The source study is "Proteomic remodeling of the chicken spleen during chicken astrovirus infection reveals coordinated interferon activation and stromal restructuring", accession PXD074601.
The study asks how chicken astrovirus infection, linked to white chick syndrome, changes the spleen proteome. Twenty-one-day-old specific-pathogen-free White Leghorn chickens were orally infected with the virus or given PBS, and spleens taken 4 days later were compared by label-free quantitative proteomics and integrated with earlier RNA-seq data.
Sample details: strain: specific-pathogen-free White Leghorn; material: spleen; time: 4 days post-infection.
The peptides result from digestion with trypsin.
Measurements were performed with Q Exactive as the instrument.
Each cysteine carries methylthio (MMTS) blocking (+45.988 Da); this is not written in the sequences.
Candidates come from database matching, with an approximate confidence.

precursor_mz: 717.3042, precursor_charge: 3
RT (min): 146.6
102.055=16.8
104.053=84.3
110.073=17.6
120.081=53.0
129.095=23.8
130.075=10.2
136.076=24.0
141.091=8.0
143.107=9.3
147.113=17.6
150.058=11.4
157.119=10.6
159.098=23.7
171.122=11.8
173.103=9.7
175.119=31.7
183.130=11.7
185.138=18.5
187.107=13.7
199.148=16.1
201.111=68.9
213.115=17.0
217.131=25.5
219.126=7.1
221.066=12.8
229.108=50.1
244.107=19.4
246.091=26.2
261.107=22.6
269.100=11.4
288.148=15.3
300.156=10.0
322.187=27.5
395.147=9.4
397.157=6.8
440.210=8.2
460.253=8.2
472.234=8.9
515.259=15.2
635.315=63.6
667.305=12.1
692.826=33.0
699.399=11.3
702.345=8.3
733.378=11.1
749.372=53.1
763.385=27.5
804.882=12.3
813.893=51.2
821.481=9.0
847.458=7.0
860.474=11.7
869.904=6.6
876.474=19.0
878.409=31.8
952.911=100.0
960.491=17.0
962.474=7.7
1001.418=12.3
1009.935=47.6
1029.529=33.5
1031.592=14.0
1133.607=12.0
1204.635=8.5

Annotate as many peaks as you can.
175.119 [y1 +R]; 322.187 [y2 +F]; 667.305 [y5 +ESE]; 635.315 [y10(2+)]; 692.826 [y11(2+) +D]; 749.372 [y12(2+) +L]; 813.893 [y13(2+) +E]; 878.409 [y14(2+) +E]; 952.911 [y15(2+) +C]; 1009.935 [y16(2+) +N]; 246.091 [b2 +MN]; 804.882 [y13-H2O(2+)]; 869.904 [y14-NH3(2+)]; 1001.418 [y16-NH3(2+)]; 300.156 [int. LDA]; 102.055 [imm(E)]; 104.053 [imm(M)]; 120.081 [imm(F)]

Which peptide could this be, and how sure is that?
#1 MNCEELDAFLRDESEFR (0.99)

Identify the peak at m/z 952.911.
m/z 952.911 corresponds to y15(2+), i.e. the last 15 residues (CEELDAFLRDESEFR), charge 2+.

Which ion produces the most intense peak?
m/z 952.911 = y15(2+); the last 15 residues (CEELDAFLRDESEFR), charge 2+.